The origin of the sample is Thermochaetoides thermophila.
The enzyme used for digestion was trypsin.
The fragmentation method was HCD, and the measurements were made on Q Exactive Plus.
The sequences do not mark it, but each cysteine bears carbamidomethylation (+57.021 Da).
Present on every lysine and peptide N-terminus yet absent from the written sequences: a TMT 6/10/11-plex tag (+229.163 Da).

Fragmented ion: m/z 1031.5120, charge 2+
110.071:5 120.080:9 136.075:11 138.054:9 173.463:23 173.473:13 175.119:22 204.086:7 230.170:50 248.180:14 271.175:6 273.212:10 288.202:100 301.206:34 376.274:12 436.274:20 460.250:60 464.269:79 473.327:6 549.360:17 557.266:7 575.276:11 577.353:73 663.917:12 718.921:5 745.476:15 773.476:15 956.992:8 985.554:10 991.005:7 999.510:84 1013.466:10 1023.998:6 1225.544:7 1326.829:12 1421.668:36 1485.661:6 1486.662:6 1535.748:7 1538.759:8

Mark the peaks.
imm F 120.080 | imm Y 136.075 | y1 175.119 | whole tag 230.170 | y2-17 271.175 | a1 273.212 | y2 288.202 | b1 301.206 | a2 436.274 | y4 460.250 | b2 464.269 | a3 549.360 | y5-18 557.266 | y5 575.276 | b3 577.353 | a5 745.476 | b5 773.476 | b7-64 985.554 | p-64(2+) 999.510 | y9 1013.466 | y11-64 1225.544 | y13-64 1421.668 | y13 1485.661 | y13+i 1486.662 | b12-64 1538.759

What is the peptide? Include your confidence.
  AYLPVM[Oxidation]ESFGFN[Deamidated]GDLR - 98%

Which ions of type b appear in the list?
b1, b2, b3 and b5.

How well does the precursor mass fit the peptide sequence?
The m/z should be 1031.5113 in theory, so the error is +0.7 ppm.